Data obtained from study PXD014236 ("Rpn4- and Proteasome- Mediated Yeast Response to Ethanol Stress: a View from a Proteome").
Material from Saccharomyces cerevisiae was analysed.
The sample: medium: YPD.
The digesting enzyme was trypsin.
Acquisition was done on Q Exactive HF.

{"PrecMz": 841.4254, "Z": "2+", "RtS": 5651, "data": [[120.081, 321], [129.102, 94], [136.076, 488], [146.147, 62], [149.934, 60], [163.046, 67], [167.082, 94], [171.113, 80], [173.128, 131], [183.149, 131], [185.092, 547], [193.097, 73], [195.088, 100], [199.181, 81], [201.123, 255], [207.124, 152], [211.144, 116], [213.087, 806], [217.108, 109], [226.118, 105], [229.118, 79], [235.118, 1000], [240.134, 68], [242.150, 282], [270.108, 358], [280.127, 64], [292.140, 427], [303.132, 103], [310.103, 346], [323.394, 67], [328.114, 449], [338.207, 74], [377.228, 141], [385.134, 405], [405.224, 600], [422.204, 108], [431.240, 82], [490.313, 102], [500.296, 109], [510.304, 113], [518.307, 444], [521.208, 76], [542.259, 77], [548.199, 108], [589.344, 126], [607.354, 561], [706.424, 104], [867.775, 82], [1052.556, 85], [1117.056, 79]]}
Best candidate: DPDGYSIEVVPHGLIA
Chance of being right: 0.90
Molecular formula: C76H116N18O25
Error: +0.2 ppm
Intensity explained: 54%
Bond coverage: 7 of 15
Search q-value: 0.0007
Observed mass: 1680.836 Da
Stretches of unproven order: D1-P2, S6-V9, H12-A16
Peak assignments: [(510.30, "y5"), (607.35, "y6"), (706.42, "y7"), (213.09, "b2"), (328.11, "b3"), (385.13, "b4"), (548.20, "b5"), (310.10, "b3-H2O"), (185.09, "a2"), (270.11, "int PDG"), (292.14, "int PHG"), (405.22, "int PHGL"), (518.31, "int PHGLI"), (136.08, "imm Y")]